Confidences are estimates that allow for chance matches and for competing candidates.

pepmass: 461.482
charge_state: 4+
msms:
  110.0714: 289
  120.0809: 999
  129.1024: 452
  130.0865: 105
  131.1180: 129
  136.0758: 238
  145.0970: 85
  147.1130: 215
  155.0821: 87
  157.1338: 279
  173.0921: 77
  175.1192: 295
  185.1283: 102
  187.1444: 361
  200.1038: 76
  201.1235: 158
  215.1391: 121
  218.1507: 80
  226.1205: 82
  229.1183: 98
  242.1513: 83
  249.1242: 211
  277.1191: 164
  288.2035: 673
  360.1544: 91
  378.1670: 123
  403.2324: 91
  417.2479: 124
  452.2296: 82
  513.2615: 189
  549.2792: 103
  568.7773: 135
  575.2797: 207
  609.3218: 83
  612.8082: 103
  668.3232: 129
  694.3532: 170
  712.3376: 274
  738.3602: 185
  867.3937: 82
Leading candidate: FETLQAQAGK(cam)HGDDLR (70%)
Measured neutral mass: 1841.899 Da
Fragment annotation:
mz,ion
110.0714,imm(H)
120.0809,imm(F)
175.1192,y1
187.1444,internal TL-CO
200.1038,internal QA
201.1235,internal DL-CO
215.1391,internal TL
229.1183,internal DL
242.1513,internal LQ
249.1242,a2
277.1191,b2
288.2035,y2
360.1544,b3-H2O
378.1670,b3
403.2324,y3
513.2615,y9++
568.7773,y10-NH3++
575.2797,y5
612.8082,y11++
668.3232,y12-NH3++
712.3376,y6

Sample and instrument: Species of origin: Homo sapiens. Recorded for this sample: material: integrin adhesion complexes from keratinocytes; time: 72 h culture; extract: DTBP-crosslinked integrin adhesion complex isolation, in-gel trypsin digestion. Protease for the digest: trypsin. The measurements were made on Q Exactive HF.